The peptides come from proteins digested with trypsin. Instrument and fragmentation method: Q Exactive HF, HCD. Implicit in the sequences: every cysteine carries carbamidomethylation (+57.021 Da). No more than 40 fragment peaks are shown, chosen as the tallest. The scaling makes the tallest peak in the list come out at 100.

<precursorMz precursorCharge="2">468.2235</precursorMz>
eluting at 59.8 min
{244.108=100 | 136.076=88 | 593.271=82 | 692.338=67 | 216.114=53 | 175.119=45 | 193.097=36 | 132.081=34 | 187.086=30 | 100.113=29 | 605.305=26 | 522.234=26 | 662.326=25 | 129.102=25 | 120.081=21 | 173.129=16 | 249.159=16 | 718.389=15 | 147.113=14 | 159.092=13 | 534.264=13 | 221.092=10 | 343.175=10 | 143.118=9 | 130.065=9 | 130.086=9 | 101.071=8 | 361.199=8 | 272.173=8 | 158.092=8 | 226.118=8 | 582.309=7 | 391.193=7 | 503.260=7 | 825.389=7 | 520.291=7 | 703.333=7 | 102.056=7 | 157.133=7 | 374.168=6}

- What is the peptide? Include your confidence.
  GWVAMTDR
Match probability: 99%

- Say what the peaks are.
  175.119 is y1, 391.193 is y3, 522.234 is y4, 593.271 is y5, 692.338 is y6, 244.108 is b2, 343.175 is b3, 158.092 is y1-NH3, 374.168 is y3-NH3, 216.114 is a2, 159.092 is immonium W

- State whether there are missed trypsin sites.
  Count: 0.